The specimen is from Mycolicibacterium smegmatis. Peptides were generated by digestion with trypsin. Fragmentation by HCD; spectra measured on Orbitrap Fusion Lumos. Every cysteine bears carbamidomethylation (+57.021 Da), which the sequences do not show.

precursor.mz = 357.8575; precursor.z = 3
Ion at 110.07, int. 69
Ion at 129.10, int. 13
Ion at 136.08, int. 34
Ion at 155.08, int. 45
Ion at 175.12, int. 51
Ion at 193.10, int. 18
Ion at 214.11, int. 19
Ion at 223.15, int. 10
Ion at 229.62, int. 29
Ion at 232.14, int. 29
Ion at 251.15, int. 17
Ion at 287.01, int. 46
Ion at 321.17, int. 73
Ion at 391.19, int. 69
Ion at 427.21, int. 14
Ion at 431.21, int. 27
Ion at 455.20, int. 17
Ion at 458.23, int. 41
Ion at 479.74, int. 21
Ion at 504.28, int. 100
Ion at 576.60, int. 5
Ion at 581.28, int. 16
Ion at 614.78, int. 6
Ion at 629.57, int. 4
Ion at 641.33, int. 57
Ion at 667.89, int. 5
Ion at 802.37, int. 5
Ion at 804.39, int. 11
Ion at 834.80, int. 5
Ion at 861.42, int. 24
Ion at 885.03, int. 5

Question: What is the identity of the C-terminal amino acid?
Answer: R, that is, arginine.

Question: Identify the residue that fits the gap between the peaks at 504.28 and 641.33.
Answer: The gap is 137.05, which matches histidine (H), residue mass 137.06.

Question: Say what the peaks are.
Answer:
y4 504.28
y5++ 321.17
y3 391.19
H immonium 110.07
y5 641.33
y1 175.12
internal PG 155.08
Y immonium 136.08
y7++ 431.21
y7 861.42
y8++ 479.74
internal HL 251.15
internal PGYH 455.20
y6 804.39
internal HL-CO 223.15

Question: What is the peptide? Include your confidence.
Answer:
1) LPGYHLSER (prob. 0.99)

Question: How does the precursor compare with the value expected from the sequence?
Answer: The error is -0.2 ppm, given a calculated m/z of 357.8576.